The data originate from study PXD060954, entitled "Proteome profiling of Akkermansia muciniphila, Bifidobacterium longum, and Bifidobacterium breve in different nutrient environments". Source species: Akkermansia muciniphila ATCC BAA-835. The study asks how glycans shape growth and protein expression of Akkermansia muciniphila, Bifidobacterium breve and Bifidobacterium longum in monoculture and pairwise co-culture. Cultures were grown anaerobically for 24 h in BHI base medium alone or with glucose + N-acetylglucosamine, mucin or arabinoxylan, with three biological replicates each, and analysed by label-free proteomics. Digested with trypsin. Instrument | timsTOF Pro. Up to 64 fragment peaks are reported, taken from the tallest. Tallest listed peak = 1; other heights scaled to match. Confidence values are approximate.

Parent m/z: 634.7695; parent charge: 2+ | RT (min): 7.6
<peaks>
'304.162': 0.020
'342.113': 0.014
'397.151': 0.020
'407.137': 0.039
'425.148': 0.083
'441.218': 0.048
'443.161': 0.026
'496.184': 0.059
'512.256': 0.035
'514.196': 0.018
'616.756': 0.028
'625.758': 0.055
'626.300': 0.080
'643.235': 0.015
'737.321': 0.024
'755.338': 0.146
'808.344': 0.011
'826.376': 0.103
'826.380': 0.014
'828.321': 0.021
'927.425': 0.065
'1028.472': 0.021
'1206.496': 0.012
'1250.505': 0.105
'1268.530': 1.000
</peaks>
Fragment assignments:
304.162 → y2 +ER
441.218 → y3 +H
512.256 → y4 +A
626.300 → y5 +N
755.338 → y6 +E
826.380 → y7 +A
927.425 → y8 +T
1028.472 → y9 +T
342.113 → b3 +C(pyrocam)PT
443.161 → b4 +T
514.196 → b5 +A
643.235 → b6 +E
828.321 → b8 +NA
737.321 → y6-H2O
425.148 → b4-H2O
496.184 → b5-H2O
625.758 → parent-H2O²⁺
1268.530 → parent
First choice: C(pyrocam)PTTAENAHER (fair)
Precursor neutral mass: 1267.524 Da